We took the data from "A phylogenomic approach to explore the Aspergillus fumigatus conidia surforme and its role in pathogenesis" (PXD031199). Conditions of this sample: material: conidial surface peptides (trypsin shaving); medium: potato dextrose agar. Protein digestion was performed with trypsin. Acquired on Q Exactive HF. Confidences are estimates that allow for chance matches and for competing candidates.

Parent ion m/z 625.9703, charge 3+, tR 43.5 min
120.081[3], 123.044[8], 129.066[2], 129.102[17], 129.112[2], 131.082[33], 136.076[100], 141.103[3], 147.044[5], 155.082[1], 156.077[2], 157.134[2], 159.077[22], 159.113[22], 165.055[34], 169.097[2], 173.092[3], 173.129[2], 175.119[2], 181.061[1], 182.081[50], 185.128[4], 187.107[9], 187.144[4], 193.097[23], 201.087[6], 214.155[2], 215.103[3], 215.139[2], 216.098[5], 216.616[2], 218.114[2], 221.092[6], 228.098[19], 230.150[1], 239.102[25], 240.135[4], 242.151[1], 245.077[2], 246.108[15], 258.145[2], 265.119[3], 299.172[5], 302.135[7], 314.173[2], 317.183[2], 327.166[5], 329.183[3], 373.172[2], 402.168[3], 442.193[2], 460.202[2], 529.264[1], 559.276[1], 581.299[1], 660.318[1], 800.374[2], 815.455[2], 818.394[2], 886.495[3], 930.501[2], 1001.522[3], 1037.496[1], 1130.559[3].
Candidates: {"SASVDEKTKSQLAEYGY": "99%"}
Formula: C81H126N20O31
Theoretical neutral mass: 1874.8898 Da
Precursor mass error: -0.4 ppm
Share of listed intensity explained: 74%
Cleavages seen: 8 of 16
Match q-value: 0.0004
Neutral mass: 1874.889 Da
Peak identities: 131.082 -> a2 | 136.076 -> imm. Y | 157.134 -> int. LA-CO | 159.077 -> b2 | 159.113 -> int. SV-CO | 169.097 -> int. SV-H2O | 173.092 -> int. AE-CO | 182.081 -> y1 | 185.128 -> int. LA | 187.107 -> int. SV | 201.087 -> int. AE | 214.155 -> int. QL-CO | 215.103 -> int. VD | 216.098 -> int. SQ | 218.114 -> a3 | 221.092 -> y2-H2O | 228.098 -> b3-H2O | 230.150 -> int. KT | 239.102 -> y2 | 240.135 -> int. EK-H2O | 242.151 -> int. QL | 245.077 -> int. DE | 246.108 -> b3 | 258.145 -> int. EK | 299.172 -> int. TKS-H2O | 302.135 -> int. SVD | 314.173 -> int. LAE | 317.183 -> int. TKS | 327.166 -> b4-H2O | 329.183 -> int. SQL | 373.172 -> int. DEK | 402.168 -> y3 | 442.193 -> b5-H2O | 460.202 -> b5 | 581.299 -> b11^2 | 800.374 -> b8-H2O | 818.394 -> b8